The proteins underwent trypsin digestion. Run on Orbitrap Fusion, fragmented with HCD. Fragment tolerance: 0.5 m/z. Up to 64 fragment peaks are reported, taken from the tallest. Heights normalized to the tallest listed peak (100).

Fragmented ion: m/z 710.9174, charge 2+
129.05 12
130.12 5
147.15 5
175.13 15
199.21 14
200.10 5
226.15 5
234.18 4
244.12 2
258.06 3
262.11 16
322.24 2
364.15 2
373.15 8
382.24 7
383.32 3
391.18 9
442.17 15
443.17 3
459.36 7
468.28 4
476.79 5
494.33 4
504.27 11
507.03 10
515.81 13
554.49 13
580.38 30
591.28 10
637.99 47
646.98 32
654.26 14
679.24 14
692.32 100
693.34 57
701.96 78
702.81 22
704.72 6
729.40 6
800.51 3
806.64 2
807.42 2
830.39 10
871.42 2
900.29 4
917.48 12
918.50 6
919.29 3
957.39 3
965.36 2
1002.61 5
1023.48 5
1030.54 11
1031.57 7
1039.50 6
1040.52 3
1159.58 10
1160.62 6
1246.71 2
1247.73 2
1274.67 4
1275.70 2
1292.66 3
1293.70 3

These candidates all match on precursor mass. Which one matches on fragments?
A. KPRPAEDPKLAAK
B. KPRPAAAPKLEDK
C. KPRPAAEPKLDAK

Answer: B, KPRPAAAPKLEDK.

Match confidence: 99%
What each peak is:
129.05,y1-H2O
147.15,y1
226.15,b2
244.12,y2-H2O
262.11,y2
364.15,b3-H2O
373.15,y3-H2O
382.24,b3
383.32,b3 isotope
391.18,y3
504.27,y4
515.81,b10++
580.38,b11++
637.99,b12++ or y12-H2O++
646.98,y12++
692.32,b7
693.34,b7 isotope
701.96,prec-H2O++
729.40,y6
800.51,y7
871.42,y8
917.48,b9
918.50,b9 isotope
1002.61,a10
1030.54,b10
1031.57,b10 isotope
1039.50,y10
1040.52,y10 isotope
1159.58,b11
1160.62,b11 isotope
1246.71,a12
1292.66,y12
1293.70,y12 isotope